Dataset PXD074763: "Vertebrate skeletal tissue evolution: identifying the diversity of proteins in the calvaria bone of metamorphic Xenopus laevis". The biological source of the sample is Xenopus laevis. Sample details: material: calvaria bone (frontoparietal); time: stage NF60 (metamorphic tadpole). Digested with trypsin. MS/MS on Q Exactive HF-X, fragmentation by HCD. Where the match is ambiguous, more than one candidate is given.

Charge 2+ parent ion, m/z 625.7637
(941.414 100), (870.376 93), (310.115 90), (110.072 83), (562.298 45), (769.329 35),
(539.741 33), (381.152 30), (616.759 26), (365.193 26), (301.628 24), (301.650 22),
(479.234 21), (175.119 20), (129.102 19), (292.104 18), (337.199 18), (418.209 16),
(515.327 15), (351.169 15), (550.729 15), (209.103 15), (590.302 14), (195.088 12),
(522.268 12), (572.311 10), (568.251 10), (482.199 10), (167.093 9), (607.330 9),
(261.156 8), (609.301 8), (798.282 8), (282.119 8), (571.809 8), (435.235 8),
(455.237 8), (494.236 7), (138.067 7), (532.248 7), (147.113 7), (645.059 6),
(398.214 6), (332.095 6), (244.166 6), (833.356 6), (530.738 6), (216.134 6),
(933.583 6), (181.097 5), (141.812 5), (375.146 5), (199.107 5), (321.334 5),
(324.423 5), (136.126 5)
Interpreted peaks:
110.072  imm. H
167.093  internal GH-CO
175.119  y1
195.088  internal GH
209.103  internal HA
282.119  a3
292.104  b3-H2O
310.115  b3
381.152  b4
418.209  y3-NH3
435.235  y3
482.199  b5
522.268  y4
530.738  y9-H2O 2+
539.741  y9 2+
568.251  y10 2+
609.301  y5
616.759  parent-H2O 2+
769.329  y6
798.282  b8-H2O
870.376  y7
941.414  y8
Potential peptides:
* N[Deamidated]GHATC[Carbamidomethyl]SSPYR | 99%
Calculated monoisotopic mass: 1249.5146 Da; Precursor error: -1.4 ppm; Share of listed intensity explained: 63%; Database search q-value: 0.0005; Residues the ladder does not order: P9-Y10